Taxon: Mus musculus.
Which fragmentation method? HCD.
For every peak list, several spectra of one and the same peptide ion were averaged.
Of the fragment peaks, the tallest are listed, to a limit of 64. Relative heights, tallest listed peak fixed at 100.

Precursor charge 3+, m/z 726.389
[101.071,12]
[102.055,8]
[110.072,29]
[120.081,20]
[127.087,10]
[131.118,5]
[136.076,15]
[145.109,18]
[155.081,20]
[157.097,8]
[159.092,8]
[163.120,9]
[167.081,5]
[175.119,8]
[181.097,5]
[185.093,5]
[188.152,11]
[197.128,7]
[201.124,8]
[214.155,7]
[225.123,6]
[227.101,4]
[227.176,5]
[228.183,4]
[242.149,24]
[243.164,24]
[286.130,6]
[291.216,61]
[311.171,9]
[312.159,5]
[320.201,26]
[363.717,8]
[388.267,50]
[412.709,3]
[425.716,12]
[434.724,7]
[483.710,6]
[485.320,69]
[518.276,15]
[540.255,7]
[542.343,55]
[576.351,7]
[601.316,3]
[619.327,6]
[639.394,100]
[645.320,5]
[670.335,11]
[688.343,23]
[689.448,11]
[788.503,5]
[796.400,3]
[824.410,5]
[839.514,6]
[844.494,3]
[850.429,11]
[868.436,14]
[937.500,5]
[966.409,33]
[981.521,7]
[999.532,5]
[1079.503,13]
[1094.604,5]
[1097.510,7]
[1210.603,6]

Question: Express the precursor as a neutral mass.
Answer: It comes to 2176.145 Da, via (m/z − 1.00728) × 3.

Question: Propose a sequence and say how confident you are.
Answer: [iTRAQ4plex]-IMETS[Phospho]PTLLQISPGPPK[iTRAQ4plex] (0.98)

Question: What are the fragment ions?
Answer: 639.394 y5; 485.320 y3; 291.216 y1; 542.343 y4; 388.267 y2; 966.409 b7-H2O; 320.201 y5++; 242.149 internal-LQ; 243.164 y3++; 688.343 b5-H3PO4; 155.081 internal-PG; 145.109 whole tag; 518.276 b3; 1079.503 b8-H2O; 101.071 imm Q; 127.087 internal-PG-CO; 201.124 internal-IS; 363.717 y6++; 157.097 internal-SP-CO; 102.055 imm E; 1097.510 b8; 214.155 internal-LQ-CO; 839.514 y7; 619.327 b4; 1210.603 b9; 999.532 b8-H3PO4; 185.093 internal-SP; 227.176 internal-LL; 167.081 internal-SP-H2O; 601.316 b4-H2O

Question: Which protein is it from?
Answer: Rab11 family-interacting protein 5 (Rab11fip5, Q8R361), residues 629 to 645.

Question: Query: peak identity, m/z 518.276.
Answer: m/z: 518.276 | Ion: b3 | Description: the first 3 residues (IME), charge 1+

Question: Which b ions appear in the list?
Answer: b3, b4, b8 and b9.

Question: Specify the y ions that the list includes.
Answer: y1, y2, y3, y4, y5, y6 and y7.